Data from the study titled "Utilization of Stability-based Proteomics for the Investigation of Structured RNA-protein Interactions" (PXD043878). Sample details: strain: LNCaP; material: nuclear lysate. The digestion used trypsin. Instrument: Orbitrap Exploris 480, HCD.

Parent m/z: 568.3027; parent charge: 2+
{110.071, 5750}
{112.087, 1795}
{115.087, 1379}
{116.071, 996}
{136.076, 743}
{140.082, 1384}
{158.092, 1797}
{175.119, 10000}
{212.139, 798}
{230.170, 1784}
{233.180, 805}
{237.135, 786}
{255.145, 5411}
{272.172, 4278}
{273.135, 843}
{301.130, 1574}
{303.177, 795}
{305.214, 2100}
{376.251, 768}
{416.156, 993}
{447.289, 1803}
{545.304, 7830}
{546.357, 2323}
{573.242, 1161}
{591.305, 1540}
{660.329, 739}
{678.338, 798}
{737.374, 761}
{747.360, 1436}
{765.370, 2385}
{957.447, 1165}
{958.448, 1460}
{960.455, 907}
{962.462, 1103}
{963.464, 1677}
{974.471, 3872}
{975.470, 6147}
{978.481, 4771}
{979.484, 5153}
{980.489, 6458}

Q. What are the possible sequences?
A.
#1 [+304.2071]-GNDSSVPR, probability 0.99

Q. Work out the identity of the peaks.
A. 175.12 [y1]; 545.30 [y5]; 255.15 [y2-NH3]; 272.17 [y2]; 765.37 [b5]; 305.21 [whole tag]; 158.09 [y1-NH3]; 112.09 [immonium R-NH3]; 591.31 [b3]; 747.36 [b5-H2O]; 678.34 [b4]; 737.37 [a5]; 660.33 [y6]

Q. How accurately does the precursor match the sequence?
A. Since the calculated m/z is 568.3050, the error works out to -4.0 ppm.

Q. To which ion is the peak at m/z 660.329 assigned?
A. m/z 660.329 is identified as y6, representing the last 6 residues (DSSVPR), charge 1+.

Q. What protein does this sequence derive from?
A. Sec1 family domain-containing protein 1 (SCFD1, Q8WVM8), residues 576 to 583.